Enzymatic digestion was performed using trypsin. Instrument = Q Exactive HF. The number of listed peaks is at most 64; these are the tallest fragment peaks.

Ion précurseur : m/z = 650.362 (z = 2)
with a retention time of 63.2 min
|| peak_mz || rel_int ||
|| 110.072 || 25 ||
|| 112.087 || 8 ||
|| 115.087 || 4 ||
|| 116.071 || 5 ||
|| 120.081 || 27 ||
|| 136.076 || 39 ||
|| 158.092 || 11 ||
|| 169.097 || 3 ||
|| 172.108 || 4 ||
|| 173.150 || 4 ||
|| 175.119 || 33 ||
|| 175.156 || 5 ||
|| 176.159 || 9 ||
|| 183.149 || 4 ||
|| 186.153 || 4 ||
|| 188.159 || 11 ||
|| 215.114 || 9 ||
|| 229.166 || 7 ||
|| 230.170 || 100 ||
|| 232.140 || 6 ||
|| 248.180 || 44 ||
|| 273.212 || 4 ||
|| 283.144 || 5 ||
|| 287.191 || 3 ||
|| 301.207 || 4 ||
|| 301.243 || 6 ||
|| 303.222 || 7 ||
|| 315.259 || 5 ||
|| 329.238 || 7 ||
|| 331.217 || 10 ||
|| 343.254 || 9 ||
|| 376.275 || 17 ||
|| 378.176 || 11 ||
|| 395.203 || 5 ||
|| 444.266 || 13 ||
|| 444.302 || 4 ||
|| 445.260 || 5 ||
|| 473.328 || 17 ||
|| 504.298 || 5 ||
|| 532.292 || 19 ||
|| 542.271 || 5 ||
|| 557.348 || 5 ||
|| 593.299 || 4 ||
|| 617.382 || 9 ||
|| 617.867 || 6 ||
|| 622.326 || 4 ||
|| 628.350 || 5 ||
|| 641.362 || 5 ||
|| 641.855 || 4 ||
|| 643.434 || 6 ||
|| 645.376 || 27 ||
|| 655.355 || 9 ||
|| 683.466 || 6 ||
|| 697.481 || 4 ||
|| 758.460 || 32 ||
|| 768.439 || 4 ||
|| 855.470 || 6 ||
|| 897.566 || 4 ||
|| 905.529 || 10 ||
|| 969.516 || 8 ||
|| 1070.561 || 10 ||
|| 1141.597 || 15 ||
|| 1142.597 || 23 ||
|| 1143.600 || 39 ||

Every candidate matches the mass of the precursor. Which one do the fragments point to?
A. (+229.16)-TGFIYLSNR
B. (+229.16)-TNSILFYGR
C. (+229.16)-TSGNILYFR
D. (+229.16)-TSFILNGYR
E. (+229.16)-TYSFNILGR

B, that is, (+229.16)-TNSILFYGR. Matched b and y ion counts: 3 for A, 14 for B, 3 for C, 6 for D and 4 for E.

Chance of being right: 99%
Peak labels: 112.087 (R-NH3 immonium) | 120.081 (F immonium) | 136.076 (Y immonium) | 158.092 (y(1)-NH3) | 175.119 (y(1)) | 215.114 (y(2)-NH3) | 230.170 (cleaved tag) | 232.140 (y(2)) | 303.222 (a(1)) | 331.217 (b(1)) | 378.176 (y(3)-NH3) | 395.203 (y(3)) | 445.260 (b(2)) | 504.298 (a(3)) | 532.292 (b(3)) | 542.271 (y(4)) | 617.382 (a(4)) | 628.350 (b(4)-NH3) | 641.362 (prec-H2O²⁺) | 641.855 (prec-NH3²⁺) | 645.376 (b(4)) | 655.355 (y(5)) | 758.460 (b(5)) | 768.439 (y(6)) | 855.470 (y(7)) | 905.529 (b(6)) | 969.516 (y(8))